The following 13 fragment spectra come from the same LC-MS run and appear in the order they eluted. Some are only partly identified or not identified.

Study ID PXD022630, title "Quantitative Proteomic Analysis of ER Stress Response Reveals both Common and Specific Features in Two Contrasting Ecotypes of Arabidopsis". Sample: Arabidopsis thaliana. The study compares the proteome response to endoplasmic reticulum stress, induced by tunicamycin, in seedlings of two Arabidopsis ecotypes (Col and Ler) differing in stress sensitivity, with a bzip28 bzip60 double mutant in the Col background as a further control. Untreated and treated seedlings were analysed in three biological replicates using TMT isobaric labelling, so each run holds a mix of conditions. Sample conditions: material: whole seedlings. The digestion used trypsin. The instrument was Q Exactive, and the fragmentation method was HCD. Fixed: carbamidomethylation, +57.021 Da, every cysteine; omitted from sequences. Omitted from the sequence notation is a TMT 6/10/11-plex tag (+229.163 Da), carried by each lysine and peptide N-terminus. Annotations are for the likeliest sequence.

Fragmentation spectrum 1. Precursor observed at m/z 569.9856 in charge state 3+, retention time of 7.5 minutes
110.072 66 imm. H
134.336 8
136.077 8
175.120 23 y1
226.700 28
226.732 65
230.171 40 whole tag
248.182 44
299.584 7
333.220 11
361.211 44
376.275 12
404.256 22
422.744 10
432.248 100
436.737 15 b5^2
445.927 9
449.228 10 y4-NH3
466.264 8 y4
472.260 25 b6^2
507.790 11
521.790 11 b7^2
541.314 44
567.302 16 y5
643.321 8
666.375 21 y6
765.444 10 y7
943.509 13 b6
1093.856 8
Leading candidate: RVEEEAVVTHGPR, 90%
Chemical formula: C70[13C]4H123N22[15N]O23
Bonds covered: 6 of 12

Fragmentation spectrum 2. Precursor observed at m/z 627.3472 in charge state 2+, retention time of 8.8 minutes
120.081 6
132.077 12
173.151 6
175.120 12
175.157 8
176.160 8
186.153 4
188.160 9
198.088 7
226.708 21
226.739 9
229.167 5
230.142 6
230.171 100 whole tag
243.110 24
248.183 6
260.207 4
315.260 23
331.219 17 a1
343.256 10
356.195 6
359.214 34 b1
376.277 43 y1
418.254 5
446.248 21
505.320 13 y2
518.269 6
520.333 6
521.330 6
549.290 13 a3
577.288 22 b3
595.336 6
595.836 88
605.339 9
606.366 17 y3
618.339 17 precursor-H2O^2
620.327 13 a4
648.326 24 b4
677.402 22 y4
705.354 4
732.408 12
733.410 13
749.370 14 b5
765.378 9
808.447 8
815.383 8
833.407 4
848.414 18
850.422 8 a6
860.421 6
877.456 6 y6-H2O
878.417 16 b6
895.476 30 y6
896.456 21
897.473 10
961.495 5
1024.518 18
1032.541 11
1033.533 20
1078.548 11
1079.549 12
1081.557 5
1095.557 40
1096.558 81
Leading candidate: EM[Oxidation]AATEK, 75%

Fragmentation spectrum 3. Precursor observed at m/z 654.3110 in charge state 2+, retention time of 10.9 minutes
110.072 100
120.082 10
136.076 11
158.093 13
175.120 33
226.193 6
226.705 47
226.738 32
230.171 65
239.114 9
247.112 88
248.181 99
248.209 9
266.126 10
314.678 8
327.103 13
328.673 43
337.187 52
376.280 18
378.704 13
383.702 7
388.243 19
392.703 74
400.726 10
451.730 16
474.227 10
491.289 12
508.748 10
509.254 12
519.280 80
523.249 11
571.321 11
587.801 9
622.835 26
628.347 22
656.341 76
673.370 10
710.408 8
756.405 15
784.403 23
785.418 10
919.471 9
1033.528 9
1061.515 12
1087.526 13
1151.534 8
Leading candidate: no confident match

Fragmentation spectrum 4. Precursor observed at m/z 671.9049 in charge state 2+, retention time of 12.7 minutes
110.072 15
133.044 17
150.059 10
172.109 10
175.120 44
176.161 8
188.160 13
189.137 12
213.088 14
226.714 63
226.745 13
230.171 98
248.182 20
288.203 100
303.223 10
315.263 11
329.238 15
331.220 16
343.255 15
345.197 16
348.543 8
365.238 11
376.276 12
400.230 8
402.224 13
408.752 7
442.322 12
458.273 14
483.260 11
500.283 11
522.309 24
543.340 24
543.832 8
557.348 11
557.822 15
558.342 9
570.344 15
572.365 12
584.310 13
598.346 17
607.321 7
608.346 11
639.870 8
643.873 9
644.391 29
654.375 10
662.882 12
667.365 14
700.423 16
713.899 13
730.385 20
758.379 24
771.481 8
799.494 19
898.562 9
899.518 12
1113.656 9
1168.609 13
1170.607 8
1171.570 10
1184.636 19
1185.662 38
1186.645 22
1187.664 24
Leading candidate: no confident match

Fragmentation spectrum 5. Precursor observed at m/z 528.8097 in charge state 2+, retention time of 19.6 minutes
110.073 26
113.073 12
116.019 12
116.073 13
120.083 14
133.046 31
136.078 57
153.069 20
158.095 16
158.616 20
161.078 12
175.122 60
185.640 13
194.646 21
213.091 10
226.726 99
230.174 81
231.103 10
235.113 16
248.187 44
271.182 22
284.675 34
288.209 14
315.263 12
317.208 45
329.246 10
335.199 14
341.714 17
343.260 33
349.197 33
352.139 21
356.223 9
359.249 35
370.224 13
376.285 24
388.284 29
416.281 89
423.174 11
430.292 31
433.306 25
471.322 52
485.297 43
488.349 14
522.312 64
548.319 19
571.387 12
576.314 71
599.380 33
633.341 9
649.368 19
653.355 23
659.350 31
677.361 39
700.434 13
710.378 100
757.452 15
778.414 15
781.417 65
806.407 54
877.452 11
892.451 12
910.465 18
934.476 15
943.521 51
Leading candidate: no peptide assigned

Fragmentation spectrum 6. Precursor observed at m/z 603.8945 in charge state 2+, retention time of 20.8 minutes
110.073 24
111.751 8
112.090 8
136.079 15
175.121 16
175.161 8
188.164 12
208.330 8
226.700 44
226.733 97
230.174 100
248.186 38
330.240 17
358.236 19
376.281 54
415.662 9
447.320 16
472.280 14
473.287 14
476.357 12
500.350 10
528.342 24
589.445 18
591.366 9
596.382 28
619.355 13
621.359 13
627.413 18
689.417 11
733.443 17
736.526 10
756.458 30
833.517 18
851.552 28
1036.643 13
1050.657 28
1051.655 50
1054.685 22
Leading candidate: none found

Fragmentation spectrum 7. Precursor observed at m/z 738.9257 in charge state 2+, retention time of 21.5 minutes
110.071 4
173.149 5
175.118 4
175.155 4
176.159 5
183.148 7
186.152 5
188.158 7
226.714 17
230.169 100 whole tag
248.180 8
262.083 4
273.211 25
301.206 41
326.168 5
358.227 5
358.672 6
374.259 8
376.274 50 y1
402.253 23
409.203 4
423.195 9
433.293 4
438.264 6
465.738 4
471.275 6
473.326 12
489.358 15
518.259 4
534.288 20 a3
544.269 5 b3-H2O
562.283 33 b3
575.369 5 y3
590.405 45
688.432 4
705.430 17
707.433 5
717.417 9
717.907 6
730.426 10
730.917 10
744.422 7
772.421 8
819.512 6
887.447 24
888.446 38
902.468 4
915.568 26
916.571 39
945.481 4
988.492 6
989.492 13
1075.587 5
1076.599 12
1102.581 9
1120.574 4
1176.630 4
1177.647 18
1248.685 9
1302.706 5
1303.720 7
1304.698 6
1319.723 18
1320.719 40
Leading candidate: CATPGSVAQK, 45%; ACTPGSVAQK, 15%

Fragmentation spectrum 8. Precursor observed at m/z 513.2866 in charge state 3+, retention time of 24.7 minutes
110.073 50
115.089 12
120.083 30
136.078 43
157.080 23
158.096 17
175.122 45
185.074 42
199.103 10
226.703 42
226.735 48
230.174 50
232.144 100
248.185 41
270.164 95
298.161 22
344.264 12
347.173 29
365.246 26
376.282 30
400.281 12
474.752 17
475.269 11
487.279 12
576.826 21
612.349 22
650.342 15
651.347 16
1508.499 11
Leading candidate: not identified

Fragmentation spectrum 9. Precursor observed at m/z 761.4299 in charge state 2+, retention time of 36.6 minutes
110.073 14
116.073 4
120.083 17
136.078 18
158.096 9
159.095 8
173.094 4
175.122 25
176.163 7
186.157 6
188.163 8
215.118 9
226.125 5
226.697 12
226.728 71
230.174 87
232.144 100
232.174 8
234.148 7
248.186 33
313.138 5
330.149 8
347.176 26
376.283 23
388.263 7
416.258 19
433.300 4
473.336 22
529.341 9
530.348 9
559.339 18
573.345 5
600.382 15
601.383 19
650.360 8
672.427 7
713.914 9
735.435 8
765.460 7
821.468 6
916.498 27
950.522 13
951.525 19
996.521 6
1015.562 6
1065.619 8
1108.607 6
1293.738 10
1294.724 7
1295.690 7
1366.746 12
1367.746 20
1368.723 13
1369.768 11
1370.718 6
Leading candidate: unassigned

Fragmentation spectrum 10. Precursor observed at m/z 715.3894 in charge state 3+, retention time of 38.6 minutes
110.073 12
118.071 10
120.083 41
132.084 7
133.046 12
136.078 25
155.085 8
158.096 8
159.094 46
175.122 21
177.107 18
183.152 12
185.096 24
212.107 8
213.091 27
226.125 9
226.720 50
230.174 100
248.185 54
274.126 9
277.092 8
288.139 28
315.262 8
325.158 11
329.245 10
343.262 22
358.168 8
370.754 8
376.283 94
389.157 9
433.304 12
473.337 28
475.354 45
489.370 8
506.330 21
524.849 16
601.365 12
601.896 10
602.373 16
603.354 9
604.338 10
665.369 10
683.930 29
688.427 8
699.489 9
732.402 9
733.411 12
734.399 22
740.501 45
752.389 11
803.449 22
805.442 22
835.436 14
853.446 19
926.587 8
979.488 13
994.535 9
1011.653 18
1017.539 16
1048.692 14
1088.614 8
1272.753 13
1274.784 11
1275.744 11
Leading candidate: no reliable match

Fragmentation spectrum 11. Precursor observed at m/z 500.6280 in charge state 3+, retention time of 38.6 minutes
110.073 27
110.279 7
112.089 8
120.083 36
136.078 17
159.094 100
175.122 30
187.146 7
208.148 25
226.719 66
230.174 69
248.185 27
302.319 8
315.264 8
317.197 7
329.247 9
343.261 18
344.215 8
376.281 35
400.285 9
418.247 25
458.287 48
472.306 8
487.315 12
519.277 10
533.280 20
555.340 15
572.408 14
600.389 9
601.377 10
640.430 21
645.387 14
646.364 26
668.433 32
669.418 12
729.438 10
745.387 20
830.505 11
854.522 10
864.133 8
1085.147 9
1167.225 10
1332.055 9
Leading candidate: no peptide assigned

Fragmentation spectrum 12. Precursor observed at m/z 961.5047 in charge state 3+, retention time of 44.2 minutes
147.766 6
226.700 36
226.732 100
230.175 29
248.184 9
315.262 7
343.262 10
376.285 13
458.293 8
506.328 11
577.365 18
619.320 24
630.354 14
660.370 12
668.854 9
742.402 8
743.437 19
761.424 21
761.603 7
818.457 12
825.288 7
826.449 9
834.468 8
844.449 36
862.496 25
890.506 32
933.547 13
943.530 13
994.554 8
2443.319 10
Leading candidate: none found

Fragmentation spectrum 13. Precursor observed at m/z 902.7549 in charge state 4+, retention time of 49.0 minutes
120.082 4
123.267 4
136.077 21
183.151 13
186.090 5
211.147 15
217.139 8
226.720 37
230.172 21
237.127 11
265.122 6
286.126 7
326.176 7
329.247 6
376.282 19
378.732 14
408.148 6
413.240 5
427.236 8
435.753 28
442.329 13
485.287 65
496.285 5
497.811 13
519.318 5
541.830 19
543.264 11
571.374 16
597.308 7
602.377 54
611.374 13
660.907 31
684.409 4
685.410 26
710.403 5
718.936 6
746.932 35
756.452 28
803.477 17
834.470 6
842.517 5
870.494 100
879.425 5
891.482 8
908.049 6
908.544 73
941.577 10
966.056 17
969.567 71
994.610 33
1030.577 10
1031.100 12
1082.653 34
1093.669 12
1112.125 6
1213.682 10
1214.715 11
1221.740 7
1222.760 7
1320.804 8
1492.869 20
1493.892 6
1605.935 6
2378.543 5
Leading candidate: unidentified